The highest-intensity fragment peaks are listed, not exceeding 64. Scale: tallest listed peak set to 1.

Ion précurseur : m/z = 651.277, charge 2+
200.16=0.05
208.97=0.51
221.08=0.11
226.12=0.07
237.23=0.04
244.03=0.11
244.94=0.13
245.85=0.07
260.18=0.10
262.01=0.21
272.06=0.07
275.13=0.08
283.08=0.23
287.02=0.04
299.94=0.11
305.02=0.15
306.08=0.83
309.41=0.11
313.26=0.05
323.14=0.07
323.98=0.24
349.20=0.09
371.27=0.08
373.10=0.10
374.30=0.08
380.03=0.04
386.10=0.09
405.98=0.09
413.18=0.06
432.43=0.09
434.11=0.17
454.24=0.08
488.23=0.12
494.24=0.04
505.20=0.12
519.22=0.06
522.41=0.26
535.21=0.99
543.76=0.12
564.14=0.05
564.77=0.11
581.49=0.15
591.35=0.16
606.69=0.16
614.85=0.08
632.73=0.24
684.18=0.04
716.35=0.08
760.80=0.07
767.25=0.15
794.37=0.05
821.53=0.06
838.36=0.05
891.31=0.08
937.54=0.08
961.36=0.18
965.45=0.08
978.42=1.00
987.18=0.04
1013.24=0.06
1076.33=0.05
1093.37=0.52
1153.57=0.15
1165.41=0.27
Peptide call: HADPC[Carbamidomethyl]ADMTQR
Probability: 99%
Not ruled out: none found
Modified residues: carbamidomethylation on C5
Theoretical neutral mass: 1300.5289 Da
Explained intensity: 45%
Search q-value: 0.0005
Order taken from the database: H1-A2, P4-D7, M8-R11
Peak assignments:
b2: 208.97
b3-H2O: 306.08
b3: 323.98
y3-H2O: 386.10
y4: 535.21
b7: 767.25
y8-NH3: 961.36
y8: 978.42
y9-NH3: 1076.33
y9: 1093.37

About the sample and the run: This sample is of Leishmania donovani origin. The sample: strain: HU3; material: promastigote cells; time: mid-logarithmic growth phase; medium: RPMI with 10% fetal bovine serum and hemin. Digestion enzyme: trypsin. Mass spectrometer used: LTQ Orbitrap Velos. Expect fragment mass errors of up to 0.5 m/z.